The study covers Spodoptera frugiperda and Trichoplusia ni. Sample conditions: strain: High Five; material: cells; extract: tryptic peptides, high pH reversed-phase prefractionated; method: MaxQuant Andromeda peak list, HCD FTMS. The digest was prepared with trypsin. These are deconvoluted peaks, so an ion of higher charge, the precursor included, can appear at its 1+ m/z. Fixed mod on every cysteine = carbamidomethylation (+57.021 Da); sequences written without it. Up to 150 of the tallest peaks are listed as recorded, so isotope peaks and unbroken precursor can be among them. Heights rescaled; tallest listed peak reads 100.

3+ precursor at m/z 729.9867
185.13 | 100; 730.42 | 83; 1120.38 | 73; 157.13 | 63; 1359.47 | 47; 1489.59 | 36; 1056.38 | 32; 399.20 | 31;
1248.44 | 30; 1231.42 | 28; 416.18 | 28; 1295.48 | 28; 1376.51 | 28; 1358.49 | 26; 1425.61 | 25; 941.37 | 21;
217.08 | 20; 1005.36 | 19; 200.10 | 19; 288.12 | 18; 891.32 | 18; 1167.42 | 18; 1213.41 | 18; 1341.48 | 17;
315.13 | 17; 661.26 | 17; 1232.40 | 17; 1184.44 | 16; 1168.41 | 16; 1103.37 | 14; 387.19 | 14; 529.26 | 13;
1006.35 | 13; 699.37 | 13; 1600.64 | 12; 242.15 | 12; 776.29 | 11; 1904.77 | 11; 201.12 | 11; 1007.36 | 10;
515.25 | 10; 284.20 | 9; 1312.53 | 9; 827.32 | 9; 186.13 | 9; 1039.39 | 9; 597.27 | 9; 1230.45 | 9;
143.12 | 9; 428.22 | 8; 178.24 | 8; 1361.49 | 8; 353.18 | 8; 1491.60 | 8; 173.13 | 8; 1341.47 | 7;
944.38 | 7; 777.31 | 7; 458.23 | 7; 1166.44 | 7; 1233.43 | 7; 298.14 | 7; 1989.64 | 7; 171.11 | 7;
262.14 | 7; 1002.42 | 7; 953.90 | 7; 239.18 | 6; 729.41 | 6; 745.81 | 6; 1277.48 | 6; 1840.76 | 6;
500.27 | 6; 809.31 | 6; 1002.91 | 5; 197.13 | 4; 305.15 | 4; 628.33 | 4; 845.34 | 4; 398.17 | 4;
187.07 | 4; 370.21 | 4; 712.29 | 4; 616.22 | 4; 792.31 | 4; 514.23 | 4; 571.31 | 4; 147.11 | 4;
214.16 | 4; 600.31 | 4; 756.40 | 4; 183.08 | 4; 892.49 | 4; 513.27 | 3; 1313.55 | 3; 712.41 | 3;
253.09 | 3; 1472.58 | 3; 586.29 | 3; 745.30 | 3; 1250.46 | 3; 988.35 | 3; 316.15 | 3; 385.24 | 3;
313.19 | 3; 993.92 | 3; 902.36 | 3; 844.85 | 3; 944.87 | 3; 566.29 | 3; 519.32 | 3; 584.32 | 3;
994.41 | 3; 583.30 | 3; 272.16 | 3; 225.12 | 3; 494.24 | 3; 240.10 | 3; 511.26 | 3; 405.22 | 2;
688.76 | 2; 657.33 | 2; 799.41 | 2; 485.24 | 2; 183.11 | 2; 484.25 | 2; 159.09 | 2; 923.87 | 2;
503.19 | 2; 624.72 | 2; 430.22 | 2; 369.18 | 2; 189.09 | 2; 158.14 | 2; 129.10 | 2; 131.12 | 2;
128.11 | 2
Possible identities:
1. IAVTDAQLQQN[Deamidated]NDDM[Oxidation]DHDK (confidence 0.55)
2. IAVTDAQLQQNN[Deamidated]DDM[Oxidation]DHDK (confidence 0.45)
The site of the modification is ambiguous.
Measured neutral mass: 2186.938 Da
Explained peaks, assuming the first: 185.13 (b2); 1120.38 (y9); 157.13 (a2); 1359.47 (y11-NH3); 1489.59 (y12); 399.20 (y3); 1248.44 (y10); 1231.42 (y10-NH3); 416.18 (int. TDAQ); 1376.51 (y11); 1358.49 (y11-H2O); 217.08 (int. TD); 1005.36 (y8); 200.10 (y3 2+); 288.12 (int. TDA); 891.32 (y7); 315.13 (int. DAQ); 661.26 (y5); 1184.44 (y10-CH4SO); 1103.37 (y9-NH3); 387.19 (int. AVTD); 699.37 (b7); 1600.64 (y13-NH3); 242.15 (int. QL); 776.29 (y6); 1904.77 (y16); 201.12 (int. VT); 284.20 (b3); 827.32 (y7-CH4SO); 186.13 (b2 iso1); 597.27 (y5-CH4SO); 1230.45 (y10-H2O); 143.12 (int. AV-CO); 428.22 (int. DAQL); 173.13 (int. VT-CO); 944.38 (y16-NH3 2+); 298.14 (int. VTD-H2O); 171.11 (int. AV); 262.14 (y2); 1002.42 (y17 2+); 1840.76 (y16-CH4SO); 500.27 (b5); 187.07 (int. DA); 370.21 (int. QLQ); 712.29 (y6-CH4SO); 616.22 (y10-NH3 2+); 514.23 (y4); 571.31 (b6); 147.11 (y1); 214.16 (int. QL-CO); 253.09 (int. DH); 1472.58 (y12-NH3); 745.30 (y12 2+); 988.35 (y8-NH3); 316.15 (int. VTD); 385.24 (b4); 313.19 (int. AQL); 902.36 (y15 2+); 844.85 (y14 2+); 272.16 (int. AVT); 688.76 (y11 2+); 183.11 (int. VT-H2O); 503.19 (y8 2+); 624.72 (y10 2+); 189.09 (int. TD-CO); 158.14 (a2 iso1); 129.10 (y1-H2O)